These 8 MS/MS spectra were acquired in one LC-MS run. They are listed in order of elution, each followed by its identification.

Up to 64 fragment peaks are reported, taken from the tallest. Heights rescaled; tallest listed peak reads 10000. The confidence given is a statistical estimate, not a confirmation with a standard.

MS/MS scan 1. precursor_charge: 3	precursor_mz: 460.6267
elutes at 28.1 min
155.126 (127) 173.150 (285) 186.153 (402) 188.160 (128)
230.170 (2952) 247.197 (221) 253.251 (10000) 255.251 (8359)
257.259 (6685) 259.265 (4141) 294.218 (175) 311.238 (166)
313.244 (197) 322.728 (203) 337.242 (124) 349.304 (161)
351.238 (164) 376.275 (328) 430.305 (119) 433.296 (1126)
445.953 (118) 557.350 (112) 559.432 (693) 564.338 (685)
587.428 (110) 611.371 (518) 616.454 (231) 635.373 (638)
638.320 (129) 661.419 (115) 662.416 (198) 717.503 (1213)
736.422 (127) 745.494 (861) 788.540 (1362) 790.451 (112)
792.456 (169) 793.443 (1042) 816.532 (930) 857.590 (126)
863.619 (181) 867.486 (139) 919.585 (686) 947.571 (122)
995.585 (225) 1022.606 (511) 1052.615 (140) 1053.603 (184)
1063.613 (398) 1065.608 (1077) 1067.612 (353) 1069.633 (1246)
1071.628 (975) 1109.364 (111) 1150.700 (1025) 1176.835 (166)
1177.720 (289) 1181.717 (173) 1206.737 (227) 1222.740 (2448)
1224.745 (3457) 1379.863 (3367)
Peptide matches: {"[TMT6plex]-K[TMT6plex]GTAMGK[TMT6plex]": "highly likely, 90%"}
Neutral mass: 1378.858 Da
Order not fixed by the main ion series: none
Fragment matches:
| m/z | ion |
|---|---|
| 376.28 | y1 +K[TMT6plex] |
| 433.30 | y2 +G |
| 564.34 | y3 +M |
| 635.37 | y4 +A |
| 736.42 | y5 +T |
| 793.44 | y6 +G |
| 587.43 | b1 +[TMT6plex]-K[TMT6plex] |
| 294.22 | b1(2+) |
| 322.73 | b2(2+) +G |
| 745.49 | b3 +T |
| 816.53 | b4 +A |
| 947.57 | b5 +M |
| 559.43 | a1 |
| 616.45 | a2 |
| 717.50 | a3 |
| 788.54 | a4 |
| 919.59 | a5 |
| 1379.86 | prec |
| 230.17 | whole tag |

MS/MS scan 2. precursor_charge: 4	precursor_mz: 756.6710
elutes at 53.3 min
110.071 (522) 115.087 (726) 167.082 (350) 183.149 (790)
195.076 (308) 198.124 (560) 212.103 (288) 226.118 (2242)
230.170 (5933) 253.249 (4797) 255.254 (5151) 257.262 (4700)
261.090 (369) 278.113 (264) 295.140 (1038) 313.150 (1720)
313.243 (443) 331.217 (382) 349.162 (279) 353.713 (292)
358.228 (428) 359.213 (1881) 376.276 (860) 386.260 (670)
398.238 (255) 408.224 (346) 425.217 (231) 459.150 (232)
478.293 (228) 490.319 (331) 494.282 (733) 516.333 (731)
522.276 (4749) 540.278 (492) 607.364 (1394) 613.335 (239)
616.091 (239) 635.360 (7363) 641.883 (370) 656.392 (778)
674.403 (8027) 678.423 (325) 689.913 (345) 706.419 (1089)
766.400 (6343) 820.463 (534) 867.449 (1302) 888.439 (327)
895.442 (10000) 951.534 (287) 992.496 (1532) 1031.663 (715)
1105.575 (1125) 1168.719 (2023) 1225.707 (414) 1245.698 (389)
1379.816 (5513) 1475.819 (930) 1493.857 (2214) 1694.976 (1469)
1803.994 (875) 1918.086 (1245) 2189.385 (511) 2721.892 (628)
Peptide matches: {"[TMT6plex]-EYLMEPLPQSINPNHK[TMT6plex]PSNK[TMT6plex]": "almost certain, 99%"}
Neutral mass: 3022.655 Da
Order not fixed by the main ion series: P8-I11, P17-S18
Fragment matches:
| m/z | ion |
|---|---|
| 376.28 | y1 +K[TMT6plex] |
| 490.32 | y2 +N |
| 674.40 | y4 +PS |
| 1031.66 | y5 +K[TMT6plex] |
| 516.33 | y5(2+) |
| 1168.72 | y6 +H |
| 641.88 | y7(2+) +N |
| 1379.82 | y8 +P |
| 1493.86 | y9 +N |
| 359.21 | b1 +[TMT6plex]-E |
| 522.28 | b2 +Y |
| 635.36 | b3 +L |
| 766.40 | b4 +M |
| 895.44 | b5 +E |
| 992.50 | b6 +P |
| 1105.58 | b7 +L |
| 656.39 | y4-H2O |
| 951.53 | y13-NH3(2+) |
| 331.22 | a1 |
| 494.28 | a2 |
| 607.36 | a3 |
| 867.45 | a5 |
| 198.12 | internal PQ-CO |
| 212.10 | internal NP |
| 226.12 | internal PQ |
| 261.09 | internal ME |
| 295.14 | internal PQS-H2O |
| 313.15 | internal PQS |
| 349.16 | internal PNH |
| 540.28 | internal PQSIN |
| 706.42 | internal PNHK[TMT6plex] |
| 110.07 | Imm-H |
| 230.17 | whole tag |

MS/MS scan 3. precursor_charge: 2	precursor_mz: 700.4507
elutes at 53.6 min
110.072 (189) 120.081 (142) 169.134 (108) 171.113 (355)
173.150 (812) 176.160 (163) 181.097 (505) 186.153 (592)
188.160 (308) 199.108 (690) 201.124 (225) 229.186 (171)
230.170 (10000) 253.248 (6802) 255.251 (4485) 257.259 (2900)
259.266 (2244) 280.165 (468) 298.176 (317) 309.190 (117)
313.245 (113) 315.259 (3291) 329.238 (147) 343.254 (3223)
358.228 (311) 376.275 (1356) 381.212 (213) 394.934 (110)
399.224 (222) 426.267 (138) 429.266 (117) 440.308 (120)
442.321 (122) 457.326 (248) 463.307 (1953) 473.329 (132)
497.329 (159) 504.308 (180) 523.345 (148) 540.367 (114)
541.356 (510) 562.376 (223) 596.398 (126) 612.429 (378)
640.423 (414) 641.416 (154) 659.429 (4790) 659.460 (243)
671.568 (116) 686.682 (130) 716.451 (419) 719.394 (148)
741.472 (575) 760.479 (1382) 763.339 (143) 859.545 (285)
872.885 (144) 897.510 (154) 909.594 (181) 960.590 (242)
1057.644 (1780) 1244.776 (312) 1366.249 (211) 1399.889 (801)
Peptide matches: {"[TMT6plex]-LPTVTPVSK[TMT6plex]": "almost certain, 99%"}
Neutral mass: 1398.887 Da
Order not fixed by the main ion series: none
Fragment matches:
| m/z | ion |
|---|---|
| 376.28 | y1 +K[TMT6plex] |
| 463.31 | y2 +S |
| 562.38 | y3 +V |
| 659.43 | y4 +P |
| 760.48 | y5 +T |
| 859.55 | y6 +V |
| 960.59 | y7 +T |
| 1057.64 | y8 +P |
| 343.25 | b1 +[TMT6plex]-L |
| 440.31 | b2 +P |
| 541.36 | b3 +T |
| 640.42 | b4 +V |
| 741.47 | b5 +T |
| 641.42 | y4-H2O |
| 523.35 | b3-H2O |
| 315.26 | a1 |
| 612.43 | a4 |
| 1399.89 | prec |
| 280.17 | internal PTV-H2O |
| 298.18 | internal PTV |
| 399.22 | internal PTVT |
| 230.17 | whole tag |

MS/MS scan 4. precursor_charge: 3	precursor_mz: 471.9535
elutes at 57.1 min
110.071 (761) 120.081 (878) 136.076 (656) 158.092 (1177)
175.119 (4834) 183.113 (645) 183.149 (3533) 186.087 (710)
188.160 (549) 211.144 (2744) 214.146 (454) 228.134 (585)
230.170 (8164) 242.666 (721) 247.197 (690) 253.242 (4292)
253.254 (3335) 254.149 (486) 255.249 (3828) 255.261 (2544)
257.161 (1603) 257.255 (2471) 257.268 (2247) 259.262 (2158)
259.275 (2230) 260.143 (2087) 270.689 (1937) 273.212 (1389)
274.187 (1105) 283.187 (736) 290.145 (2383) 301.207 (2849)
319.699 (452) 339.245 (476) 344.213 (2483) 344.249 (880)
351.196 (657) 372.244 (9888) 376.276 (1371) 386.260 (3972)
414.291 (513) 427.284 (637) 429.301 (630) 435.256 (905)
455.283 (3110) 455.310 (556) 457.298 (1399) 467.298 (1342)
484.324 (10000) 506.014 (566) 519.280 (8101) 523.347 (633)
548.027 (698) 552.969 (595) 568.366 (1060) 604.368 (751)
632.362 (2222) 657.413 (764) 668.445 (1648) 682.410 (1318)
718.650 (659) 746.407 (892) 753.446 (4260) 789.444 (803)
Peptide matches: {"[TMT6plex]-AAM[Oxidation]LNALPIVR": "almost certain, 99%"}
Neutral mass: 1412.839 Da
Order not fixed by the main ion series: A6-L7, P8-I9
Fragment matches:
| m/z | ion |
|---|---|
| 175.12 | y1 +R |
| 274.19 | y2 +V |
| 484.32 | y4 +PI |
| 242.67 | y4(2+) |
| 668.45 | y6 +AL |
| 301.21 | b1 +[TMT6plex]-A |
| 372.24 | b2 +A |
| 519.28 | b3 +M[Oxidation] |
| 632.36 | b4 +L |
| 746.41 | b5 +N |
| 158.09 | y1-NH3 |
| 257.16 | y2-NH3 |
| 467.30 | y4-NH3 |
| 455.28 | b3-CH4SO |
| 568.37 | b4-CH4SO |
| 682.41 | b5-CH4SO |
| 753.45 | b6-CH4SO |
| 273.21 | a1 |
| 344.25 | a2 |
| 604.37 | a4 |
| 230.17 | whole tag |

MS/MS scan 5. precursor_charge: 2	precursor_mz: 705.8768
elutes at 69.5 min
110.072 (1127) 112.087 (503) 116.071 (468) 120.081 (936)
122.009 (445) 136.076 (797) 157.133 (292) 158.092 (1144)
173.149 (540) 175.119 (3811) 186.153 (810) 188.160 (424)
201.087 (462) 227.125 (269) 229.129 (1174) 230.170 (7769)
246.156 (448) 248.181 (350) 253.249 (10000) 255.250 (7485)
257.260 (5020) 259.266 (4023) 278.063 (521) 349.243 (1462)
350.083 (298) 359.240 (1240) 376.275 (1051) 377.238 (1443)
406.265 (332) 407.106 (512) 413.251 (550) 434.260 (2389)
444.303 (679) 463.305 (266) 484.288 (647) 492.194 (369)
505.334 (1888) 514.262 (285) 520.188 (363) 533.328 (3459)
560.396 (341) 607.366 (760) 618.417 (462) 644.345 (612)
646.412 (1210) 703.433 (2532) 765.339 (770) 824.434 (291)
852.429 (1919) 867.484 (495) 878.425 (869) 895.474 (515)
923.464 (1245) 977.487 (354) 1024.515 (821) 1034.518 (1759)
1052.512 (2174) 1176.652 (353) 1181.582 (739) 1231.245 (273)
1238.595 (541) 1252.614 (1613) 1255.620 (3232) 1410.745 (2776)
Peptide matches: {"[+229.1629]-FGVIGC[+45.9877]AEIAR": "highly likely, 90%"}
Neutral mass: 1409.739 Da
Fragment matches:
| m/z | ion |
|---|---|
| 175.12 | y1 +R |
| 246.16 | y2 +A |
| 359.24 | y3 +I |
| 765.34 | y7 |
| 878.43 | y8 +I |
| 977.49 | y9 +V |
| 1034.52 | y10 +G |
| 377.24 | b1 +[+229.1629]-F |
| 434.26 | b2 +G |
| 533.33 | b3 +V |
| 646.41 | b4 +I |
| 703.43 | b5 +G |
| 852.43 | b6 +C[+45.9877] |
| 923.46 | b7 +A |
| 1052.51 | b8 +E |
| 158.09 | y1-NH3 |
| 229.13 | y2-NH3 |
| 349.24 | a1 |
| 406.27 | a2 |
| 505.33 | a3 |
| 618.42 | a4 |
| 824.43 | a6 |
| 895.47 | a7 |
| 1024.52 | a8 |
| 1410.75 | prec |
| 278.06 | internal GC[+45.9877]A |
| 350.08 | internal C[+45.9877]AE |
| 407.11 | internal GC[+45.9877]AE |
| 112.09 | Imm-R-NH3 |
| 120.08 | Imm-F |
| 230.17 | whole tag |

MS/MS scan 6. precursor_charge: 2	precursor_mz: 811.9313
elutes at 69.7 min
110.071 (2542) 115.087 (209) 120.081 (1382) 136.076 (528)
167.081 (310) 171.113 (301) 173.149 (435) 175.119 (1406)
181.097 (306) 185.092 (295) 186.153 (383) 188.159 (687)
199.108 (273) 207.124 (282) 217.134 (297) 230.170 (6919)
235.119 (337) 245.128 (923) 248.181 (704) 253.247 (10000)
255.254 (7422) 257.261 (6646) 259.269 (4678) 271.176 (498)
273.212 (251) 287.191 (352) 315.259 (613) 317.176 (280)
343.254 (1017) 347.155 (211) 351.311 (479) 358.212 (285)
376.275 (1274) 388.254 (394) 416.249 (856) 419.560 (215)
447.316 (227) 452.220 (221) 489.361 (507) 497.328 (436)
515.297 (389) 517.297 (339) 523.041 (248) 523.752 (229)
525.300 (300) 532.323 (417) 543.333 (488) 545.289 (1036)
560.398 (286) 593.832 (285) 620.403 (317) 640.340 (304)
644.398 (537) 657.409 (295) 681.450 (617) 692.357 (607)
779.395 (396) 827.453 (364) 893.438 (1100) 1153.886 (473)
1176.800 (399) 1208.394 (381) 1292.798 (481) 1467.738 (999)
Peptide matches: {"[TMT6plex]-WEFSNPTPFIR": "highly likely, 90%"}
Neutral mass: 1621.848 Da
Order not fixed by the main ion series: P6-T7, P8-I10
Fragment matches:
| m/z | ion |
|---|---|
| 175.12 | y1 +R |
| 532.32 | y4 +PFI |
| 416.25 | b1 +[TMT6plex]-W |
| 545.29 | b2 +E |
| 692.36 | b3 +F |
| 779.40 | b4 +S |
| 893.44 | b5 +N |
| 271.18 | y2-NH3 |
| 515.30 | y4-NH3 |
| 827.45 | y7-NH3 |
| 388.25 | a1 |
| 517.30 | a2 |
| 120.08 | Imm-F |
| 230.17 | whole tag |

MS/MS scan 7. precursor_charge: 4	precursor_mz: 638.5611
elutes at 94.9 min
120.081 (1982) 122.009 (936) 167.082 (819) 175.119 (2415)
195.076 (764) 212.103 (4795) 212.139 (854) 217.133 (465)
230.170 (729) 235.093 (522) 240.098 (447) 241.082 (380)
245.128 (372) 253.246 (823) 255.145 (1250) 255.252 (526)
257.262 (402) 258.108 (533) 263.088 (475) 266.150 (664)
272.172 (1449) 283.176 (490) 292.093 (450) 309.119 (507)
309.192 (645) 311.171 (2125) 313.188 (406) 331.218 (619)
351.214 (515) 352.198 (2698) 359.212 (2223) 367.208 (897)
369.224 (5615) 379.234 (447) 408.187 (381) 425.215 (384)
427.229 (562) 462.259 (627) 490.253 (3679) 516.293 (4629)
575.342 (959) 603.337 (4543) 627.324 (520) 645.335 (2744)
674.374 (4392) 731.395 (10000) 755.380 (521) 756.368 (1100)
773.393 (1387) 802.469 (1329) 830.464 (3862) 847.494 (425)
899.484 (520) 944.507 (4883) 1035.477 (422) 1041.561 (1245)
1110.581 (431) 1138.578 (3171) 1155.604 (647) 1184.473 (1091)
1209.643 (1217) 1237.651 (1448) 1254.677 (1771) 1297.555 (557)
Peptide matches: {"[+229.1629]-EMLAGVNPNVIC[+45.9877]C[+45.9877]LQEFPPR": "highly likely, 90%"}
Neutral mass: 2550.215 Da
Fragment matches:
| m/z | ion |
|---|---|
| 175.12 | y1 +R |
| 272.17 | y2 +P |
| 369.22 | y3 +P |
| 516.29 | y4 +F |
| 645.34 | y5 +E |
| 773.39 | y6 +Q |
| 1035.48 | y8 +C[+45.9877]L |
| 1184.47 | y9 +C[+45.9877] |
| 1297.56 | y10 +I |
| 359.21 | b1 +[+229.1629]-E |
| 490.25 | b2 +M |
| 603.34 | b3 +L |
| 674.37 | b4 +A |
| 731.40 | b5 +G |
| 830.46 | b6 +V |
| 944.51 | b7 +N |
| 1041.56 | b8 +P |
| 1155.60 | b9 +N |
| 1254.68 | b10 +V |
| 255.15 | y2-NH3 |
| 351.21 | y3-H2O |
| 352.20 | y3-NH3 |
| 627.32 | y5-H2O |
| 755.38 | y6-H2O |
| 756.37 | y6-NH3 |
| 1138.58 | b9-NH3 |
| 1237.65 | b10-NH3 |
| 331.22 | a1 |
| 462.26 | a2 |
| 575.34 | a3 |
| 802.47 | a6 |
| 212.10 | internal NP |
| 217.13 | internal FP-CO |
| 235.09 | internal IC[+45.9877]-CO |
| 240.10 | internal QE-H2O |
| 245.13 | internal FP |
| 258.11 | internal QE |
| 263.09 | internal IC[+45.9877] |
| 311.17 | internal VNP |
| 425.22 | internal VNPN |
| 120.08 | Imm-F |
| 230.17 | whole tag |

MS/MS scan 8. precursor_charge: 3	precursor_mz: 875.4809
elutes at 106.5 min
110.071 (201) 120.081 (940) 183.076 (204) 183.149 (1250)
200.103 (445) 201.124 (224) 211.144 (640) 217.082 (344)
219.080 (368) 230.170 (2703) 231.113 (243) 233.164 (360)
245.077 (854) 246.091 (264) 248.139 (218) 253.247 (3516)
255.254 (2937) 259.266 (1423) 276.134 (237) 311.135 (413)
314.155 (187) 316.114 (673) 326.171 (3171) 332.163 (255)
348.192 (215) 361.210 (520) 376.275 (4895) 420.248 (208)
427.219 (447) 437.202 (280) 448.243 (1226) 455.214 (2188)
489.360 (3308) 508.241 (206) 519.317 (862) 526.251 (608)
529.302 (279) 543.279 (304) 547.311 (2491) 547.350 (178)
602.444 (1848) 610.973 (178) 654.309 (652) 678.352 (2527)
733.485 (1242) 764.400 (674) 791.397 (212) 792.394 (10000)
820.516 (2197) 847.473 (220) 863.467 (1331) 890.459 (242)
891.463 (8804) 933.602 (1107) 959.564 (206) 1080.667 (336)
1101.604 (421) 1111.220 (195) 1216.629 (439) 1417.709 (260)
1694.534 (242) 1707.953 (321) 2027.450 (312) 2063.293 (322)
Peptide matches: {"[TMT6plex]-MSVMNVPLDEAQFISMLLK[TMT6plex]": "almost certain, 99%"}
Neutral mass: 2623.421 Da
Order not fixed by the main ion series: P7-L8, E10-Q12
Fragment matches:
| m/z | ion |
|---|---|
| 376.28 | y1 +K[TMT6plex] |
| 489.36 | y2 +L |
| 602.44 | y3 +L |
| 733.49 | y4 +M |
| 820.52 | y5 +S |
| 933.60 | y6 +I |
| 1080.67 | y7 +F |
| 361.21 | b1 +[TMT6plex]-M |
| 448.24 | b2 +S |
| 547.31 | b3 +V |
| 678.35 | b4 +M |
| 792.39 | b5 +N |
| 891.46 | b6 +V |
| 1101.60 | b8 +PL |
| 1216.63 | b9 +D |
| 529.30 | b3-H2O |
| 420.25 | a2 |
| 519.32 | a3 |
| 764.40 | a5 |
| 863.47 | a6 |
| 183.15 | internal PL-CO |
| 200.10 | internal AQ |
| 201.12 | internal IS |
| 211.14 | internal PL |
| 217.08 | internal DE-CO |
| 219.08 | internal SM |
| 245.08 | internal DE |
| 246.09 | internal MN |
| 248.14 | internal QF-CO |
| 276.13 | internal QF |
| 314.16 | internal ISM-H2O |
| 316.11 | internal DEA |
| 326.17 | internal PLD |
| 332.16 | internal ISM |
| 348.19 | internal FIS |
| 455.21 | internal PLDE |
| 526.25 | internal PLDEA |
| 654.31 | internal PLDEAQ |
| 120.08 | Imm-F |
| 230.17 | whole tag |

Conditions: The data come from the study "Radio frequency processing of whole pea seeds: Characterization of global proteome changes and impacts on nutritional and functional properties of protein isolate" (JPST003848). The sample material stems from Lathyrus oleraceus subsp. oleraceus. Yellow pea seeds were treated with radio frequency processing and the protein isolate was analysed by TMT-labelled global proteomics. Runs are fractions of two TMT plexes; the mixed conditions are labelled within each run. Recorded for this sample: material: seed protein isolate. Digested with trypsin. Data acquired on Q Exactive.